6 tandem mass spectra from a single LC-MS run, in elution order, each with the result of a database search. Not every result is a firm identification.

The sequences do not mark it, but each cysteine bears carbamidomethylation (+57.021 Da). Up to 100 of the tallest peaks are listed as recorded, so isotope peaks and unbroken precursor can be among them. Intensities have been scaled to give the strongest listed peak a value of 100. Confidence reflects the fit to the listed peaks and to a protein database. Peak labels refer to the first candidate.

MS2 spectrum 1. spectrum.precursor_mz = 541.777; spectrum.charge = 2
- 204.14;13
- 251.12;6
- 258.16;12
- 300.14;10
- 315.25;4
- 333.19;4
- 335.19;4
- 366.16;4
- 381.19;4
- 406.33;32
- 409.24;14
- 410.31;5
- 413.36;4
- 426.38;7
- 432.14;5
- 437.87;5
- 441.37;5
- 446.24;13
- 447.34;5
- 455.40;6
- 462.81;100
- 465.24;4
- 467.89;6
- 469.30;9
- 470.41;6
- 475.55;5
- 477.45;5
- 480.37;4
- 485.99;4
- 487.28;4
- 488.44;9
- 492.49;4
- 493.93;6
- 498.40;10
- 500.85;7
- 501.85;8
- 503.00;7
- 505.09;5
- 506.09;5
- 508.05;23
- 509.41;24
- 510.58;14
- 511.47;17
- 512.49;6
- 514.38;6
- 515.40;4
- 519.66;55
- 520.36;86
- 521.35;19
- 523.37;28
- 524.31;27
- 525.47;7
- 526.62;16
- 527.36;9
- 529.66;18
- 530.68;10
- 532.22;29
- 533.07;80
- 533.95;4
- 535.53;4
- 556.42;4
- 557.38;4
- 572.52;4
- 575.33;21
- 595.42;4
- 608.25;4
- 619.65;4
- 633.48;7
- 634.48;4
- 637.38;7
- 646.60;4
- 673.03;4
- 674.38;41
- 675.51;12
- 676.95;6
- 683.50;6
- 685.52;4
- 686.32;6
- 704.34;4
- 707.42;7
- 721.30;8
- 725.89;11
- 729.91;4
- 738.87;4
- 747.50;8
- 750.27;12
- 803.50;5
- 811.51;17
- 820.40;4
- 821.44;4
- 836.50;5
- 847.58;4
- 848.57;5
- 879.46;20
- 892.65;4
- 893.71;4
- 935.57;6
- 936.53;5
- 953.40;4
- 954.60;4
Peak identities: 204.14 -> y2; 333.19 -> y3; 446.24 -> y4; 575.33 -> y5; 674.38 -> y6; 811.51 -> y7; 406.33 -> y7²⁺; 462.81 -> y8²⁺; 409.24 -> b3; 637.38 -> b5; 750.27 -> b6; 879.46 -> b7; 381.19 -> a3; 533.07 -> parent-H2O²⁺; 410.31 -> b3 13C; 447.34 -> y4 13C; 675.51 -> y6 13C
Ranking: {"(+43.01)-DLHVEIEGK": "80%"}
Measured neutral mass: 1081.539 Da

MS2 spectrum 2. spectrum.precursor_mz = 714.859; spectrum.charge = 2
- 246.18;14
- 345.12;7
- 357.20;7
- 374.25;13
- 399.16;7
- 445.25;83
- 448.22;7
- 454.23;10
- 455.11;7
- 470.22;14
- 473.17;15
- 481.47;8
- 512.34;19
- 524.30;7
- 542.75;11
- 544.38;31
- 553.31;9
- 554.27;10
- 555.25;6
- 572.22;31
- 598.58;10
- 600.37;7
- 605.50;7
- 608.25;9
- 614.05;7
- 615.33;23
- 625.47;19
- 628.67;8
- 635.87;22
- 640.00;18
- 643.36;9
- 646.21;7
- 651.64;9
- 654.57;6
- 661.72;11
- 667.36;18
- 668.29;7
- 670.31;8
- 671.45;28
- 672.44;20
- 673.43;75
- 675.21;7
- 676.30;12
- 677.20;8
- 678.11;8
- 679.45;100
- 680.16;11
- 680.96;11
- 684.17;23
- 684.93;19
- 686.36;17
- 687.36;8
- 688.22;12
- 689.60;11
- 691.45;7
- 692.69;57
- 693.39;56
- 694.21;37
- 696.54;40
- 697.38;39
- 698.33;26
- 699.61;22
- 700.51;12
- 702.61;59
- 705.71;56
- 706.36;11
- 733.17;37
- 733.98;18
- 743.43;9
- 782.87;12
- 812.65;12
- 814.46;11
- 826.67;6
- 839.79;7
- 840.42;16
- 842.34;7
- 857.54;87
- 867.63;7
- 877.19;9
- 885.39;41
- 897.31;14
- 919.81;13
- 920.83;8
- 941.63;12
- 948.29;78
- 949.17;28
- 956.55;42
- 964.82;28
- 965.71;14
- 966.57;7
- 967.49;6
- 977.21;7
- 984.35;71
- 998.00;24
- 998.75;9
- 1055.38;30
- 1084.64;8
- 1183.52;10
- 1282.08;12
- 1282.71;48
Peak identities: 246.18 -> y2; 374.25 -> y3; 445.25 -> y4; 544.38 -> y5; 615.33 -> y6; 743.43 -> y7; 857.54 -> y8; 956.55 -> y9; 1084.64 -> y10; 600.37 -> y11²⁺; 635.87 -> y12²⁺; 345.12 -> b3; 473.17 -> b4; 572.22 -> b5; 686.36 -> b6; 814.46 -> b7; 885.39 -> b8; 984.35 -> b9; 1055.38 -> b10; 1183.52 -> b11; 1282.71 -> b12; 357.20 -> y3-NH3; 840.42 -> y8-NH3; 554.27 -> b5-H2O; 705.71 -> parent-H2O²⁺; 687.36 -> b6 13C
Ranking: {"(+43.01)-DADQVNQAVAQVK": "85%"}
Calculated monoisotopic mass: 1427.7005 Da
Backbone bonds with an ion: 12 of 12
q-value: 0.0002
Measured neutral mass: 1427.703 Da

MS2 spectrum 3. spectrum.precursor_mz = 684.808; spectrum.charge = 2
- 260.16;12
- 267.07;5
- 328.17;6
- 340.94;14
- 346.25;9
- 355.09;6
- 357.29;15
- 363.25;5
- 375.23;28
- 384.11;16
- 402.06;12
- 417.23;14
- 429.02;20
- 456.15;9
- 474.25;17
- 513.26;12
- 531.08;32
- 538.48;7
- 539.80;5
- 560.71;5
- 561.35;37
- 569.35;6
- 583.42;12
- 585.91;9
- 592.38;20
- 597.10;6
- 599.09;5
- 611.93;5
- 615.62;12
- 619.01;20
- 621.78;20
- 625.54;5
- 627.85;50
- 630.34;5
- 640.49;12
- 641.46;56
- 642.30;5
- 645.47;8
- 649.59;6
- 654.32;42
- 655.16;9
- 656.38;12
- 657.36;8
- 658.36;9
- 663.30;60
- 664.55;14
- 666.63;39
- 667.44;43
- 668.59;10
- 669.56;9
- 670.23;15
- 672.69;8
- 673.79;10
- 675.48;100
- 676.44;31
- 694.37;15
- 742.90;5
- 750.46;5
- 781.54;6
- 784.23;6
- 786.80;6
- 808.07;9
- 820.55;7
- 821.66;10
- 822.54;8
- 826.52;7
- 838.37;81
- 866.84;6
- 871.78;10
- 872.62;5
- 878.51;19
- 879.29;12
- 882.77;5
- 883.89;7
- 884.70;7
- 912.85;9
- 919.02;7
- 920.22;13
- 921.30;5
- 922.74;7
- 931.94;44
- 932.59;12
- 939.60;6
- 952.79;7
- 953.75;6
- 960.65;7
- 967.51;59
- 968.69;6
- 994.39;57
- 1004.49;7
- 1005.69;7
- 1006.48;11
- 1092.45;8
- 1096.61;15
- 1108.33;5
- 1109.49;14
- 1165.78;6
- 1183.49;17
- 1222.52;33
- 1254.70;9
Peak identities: 260.16 -> y2; 375.23 -> y3; 561.35 -> y4; 675.48 -> y5; 838.37 -> y6; 967.51 -> y7; 1096.61 -> y8; 1183.49 -> y9; 592.38 -> y9²⁺; 1254.70 -> y10; 627.85 -> y10²⁺; 402.06 -> b4; 531.08 -> b5; 694.37 -> b6; 994.39 -> b8; 1109.49 -> b9; 1222.52 -> b10; 658.36 -> y5-NH3; 384.11 -> b4-H2O; 513.26 -> b5-H2O; 1092.45 -> b9-NH3; 676.44 -> y5 13C; 968.69 -> y7 13C
Ranking: {"(+43.01)-AASEEYNWDLK": "85%"}
Calculated monoisotopic mass: 1367.5994 Da
Backbone bonds with an ion: 10 of 10
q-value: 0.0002
Measured neutral mass: 1367.601 Da

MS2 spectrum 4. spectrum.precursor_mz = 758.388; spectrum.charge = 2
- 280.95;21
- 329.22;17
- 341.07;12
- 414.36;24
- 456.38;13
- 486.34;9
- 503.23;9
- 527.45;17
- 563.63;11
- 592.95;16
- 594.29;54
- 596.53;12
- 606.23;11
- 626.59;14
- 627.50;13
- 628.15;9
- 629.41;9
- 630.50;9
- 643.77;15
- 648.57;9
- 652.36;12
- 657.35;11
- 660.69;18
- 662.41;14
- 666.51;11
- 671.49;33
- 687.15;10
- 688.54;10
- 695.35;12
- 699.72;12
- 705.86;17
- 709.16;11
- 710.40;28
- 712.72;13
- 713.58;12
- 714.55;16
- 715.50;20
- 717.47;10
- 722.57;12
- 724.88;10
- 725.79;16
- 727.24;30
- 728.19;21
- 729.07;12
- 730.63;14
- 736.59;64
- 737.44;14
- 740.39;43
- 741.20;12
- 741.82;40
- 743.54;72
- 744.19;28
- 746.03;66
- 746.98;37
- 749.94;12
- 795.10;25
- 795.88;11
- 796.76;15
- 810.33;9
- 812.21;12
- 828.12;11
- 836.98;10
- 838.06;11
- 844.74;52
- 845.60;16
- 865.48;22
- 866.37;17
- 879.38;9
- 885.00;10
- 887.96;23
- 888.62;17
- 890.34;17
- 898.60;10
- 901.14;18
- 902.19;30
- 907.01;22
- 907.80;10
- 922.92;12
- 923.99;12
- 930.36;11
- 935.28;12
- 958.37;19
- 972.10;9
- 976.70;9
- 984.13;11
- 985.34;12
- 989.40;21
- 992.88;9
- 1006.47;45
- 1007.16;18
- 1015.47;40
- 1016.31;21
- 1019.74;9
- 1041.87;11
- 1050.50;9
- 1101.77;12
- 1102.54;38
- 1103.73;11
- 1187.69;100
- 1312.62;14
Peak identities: 414.36 -> y4; 527.45 -> y5; 626.59 -> y6; 1019.74 -> y9; 1187.69 -> y11; 329.22 -> b3; 727.24 -> b7; 890.34 -> b8; 989.40 -> b9; 1102.54 -> b10; 1312.62 -> b12; 594.29 -> b6-H2O or y11²⁺; 1103.73 -> b10 13C
Ranking: {"(+43.01)-GEVPADDYVLPIGK": "90%"}
Calculated monoisotopic mass: 1514.7617 Da
Backbone bonds with an ion: 7 of 13
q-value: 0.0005
Measured neutral mass: 1514.761 Da

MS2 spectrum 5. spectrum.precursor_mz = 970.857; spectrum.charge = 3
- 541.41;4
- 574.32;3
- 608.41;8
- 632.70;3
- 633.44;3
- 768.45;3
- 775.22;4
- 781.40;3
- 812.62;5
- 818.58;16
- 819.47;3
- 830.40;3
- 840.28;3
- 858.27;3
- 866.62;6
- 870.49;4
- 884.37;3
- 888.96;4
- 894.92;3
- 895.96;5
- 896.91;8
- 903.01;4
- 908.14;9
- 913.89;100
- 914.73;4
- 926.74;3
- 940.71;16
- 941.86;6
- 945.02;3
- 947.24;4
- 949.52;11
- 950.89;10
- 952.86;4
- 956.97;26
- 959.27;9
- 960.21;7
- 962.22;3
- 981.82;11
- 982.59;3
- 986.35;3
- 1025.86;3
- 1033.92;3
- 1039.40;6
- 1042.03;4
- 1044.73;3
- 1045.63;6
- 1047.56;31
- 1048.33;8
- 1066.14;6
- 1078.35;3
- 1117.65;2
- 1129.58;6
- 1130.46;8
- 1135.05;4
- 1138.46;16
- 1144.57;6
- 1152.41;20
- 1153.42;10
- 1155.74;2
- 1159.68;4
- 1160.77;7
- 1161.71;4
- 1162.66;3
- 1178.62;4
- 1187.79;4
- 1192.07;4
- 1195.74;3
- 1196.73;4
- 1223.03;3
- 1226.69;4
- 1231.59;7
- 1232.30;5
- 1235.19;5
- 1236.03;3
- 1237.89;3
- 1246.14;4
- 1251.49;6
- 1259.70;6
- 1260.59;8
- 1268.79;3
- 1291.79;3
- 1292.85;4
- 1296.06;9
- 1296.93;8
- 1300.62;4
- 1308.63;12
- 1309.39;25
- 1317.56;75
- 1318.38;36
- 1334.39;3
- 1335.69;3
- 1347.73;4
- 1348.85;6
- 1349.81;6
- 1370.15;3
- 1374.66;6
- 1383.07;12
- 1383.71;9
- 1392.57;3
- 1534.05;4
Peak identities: 608.41 -> y5; 818.58 -> y7; 949.52 -> y8; 1335.69 -> y11; 1534.05 -> y13; 913.89 -> y24³⁺; 812.62 -> b7; 940.71 -> b8; 981.82 -> b17²⁺; 1047.56 -> b18²⁺; 1152.41 -> b20²⁺; 1317.56 -> b23²⁺; 1383.07 -> b24²⁺; 819.47 -> y7 13C; 941.86 -> b8 13C
Ranking: {"(+43.01)-ELRSLGIQPNIIVVRTEMPISQDMK": "80%"}
Measured neutral mass: 2909.549 Da

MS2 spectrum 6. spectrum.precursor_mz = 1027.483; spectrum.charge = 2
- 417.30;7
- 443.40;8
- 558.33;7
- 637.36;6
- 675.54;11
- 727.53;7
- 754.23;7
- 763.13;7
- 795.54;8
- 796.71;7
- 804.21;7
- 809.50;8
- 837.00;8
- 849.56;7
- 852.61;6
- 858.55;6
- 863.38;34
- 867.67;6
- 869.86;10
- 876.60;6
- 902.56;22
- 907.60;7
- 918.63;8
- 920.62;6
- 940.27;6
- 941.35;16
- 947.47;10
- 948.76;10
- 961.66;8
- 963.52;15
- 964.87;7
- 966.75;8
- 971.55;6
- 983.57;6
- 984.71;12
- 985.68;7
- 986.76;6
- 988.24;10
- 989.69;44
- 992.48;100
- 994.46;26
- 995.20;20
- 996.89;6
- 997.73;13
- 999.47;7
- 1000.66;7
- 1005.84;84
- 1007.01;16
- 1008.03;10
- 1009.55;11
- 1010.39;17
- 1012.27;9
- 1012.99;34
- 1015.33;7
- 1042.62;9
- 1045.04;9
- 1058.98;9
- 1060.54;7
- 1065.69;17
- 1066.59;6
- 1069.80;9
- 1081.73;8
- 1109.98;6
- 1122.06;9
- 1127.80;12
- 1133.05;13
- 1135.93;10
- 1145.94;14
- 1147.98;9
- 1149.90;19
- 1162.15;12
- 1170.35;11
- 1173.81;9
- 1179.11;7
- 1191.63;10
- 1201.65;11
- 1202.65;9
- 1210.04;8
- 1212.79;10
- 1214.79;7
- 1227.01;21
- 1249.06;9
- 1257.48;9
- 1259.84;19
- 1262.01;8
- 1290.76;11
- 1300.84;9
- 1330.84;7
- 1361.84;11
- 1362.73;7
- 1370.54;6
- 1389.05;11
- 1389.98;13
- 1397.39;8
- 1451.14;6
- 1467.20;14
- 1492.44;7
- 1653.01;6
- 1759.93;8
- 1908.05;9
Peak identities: 902.56 -> y8; 989.69 -> y9; 1060.54 -> y10; 1191.63 -> y11; 863.38 -> b7; 994.46 -> b8; 1065.69 -> b9; 1908.05 -> b17; 971.55 -> y9-H2O; 1042.62 -> y10-H2O; 1066.59 -> b9 13C
Ranking: {"(+43.01)-SNYDLNLMASPGDEMLIK": "40%"}
Measured neutral mass: 2052.951 Da

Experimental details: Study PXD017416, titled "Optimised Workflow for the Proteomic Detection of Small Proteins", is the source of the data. Sample: Bacillus subtilis subsp. subtilis str. 168. Sample details: strain: 168 trp+; material: cells; extract: Lys-C digest; method: LTQ Orbitrap Elite, CID. Frag. method: CID. The fragment scans are low resolution (about ±0.5 m/z).